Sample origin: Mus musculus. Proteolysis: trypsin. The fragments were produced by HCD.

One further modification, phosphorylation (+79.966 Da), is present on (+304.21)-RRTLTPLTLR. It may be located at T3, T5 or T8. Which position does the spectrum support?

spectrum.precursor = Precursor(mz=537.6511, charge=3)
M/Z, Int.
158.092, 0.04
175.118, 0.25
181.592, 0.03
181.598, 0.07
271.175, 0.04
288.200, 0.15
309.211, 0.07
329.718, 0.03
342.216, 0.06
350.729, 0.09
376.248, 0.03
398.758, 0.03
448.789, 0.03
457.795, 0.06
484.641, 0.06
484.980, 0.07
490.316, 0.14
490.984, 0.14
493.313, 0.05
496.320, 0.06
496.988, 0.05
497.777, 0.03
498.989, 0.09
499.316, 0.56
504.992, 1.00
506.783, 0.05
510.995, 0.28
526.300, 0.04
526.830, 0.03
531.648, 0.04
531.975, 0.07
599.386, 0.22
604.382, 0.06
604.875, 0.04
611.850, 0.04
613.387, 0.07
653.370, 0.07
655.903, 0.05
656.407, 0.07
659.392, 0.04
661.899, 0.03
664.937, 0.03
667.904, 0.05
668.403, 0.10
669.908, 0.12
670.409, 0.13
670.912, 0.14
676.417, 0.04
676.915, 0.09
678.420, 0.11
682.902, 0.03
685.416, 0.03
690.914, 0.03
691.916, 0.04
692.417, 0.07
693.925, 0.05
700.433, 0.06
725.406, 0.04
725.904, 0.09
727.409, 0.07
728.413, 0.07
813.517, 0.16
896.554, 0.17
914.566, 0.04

The modified site is T3, giving (+304.21)-RRT(+79.97)LTPLTLR. The fragment evidence, y6+ at 700.433 and y7+ at 813.517, agrees with T3 but not with T5. Putting the modification on T3 matches y5+ at 599.386, y6+ at 700.433 and y7+ at 813.517; putting it on T8 does not.

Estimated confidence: almost certain, 99%
Fragment annotation: 158.092 y1-NH3+; 175.118 y1+; 271.175 y2-NH3+; 288.200 y2+; 309.211 b2++; 350.729 b3-H3PO4++; 457.795 b5-H3PO4++; 504.992 precursor-H3PO4+++; 506.783 b5++; 526.830 y9-H3PO4++; 531.648 precursor-H2O+++; 531.975 precursor-NH3+++; 599.386 y5+; 611.850 b7++; 613.387 b8-H3PO4++; 653.370 b8-H2O++; 700.433 y6+; 813.517 y7+; 896.554 y8-H3PO4+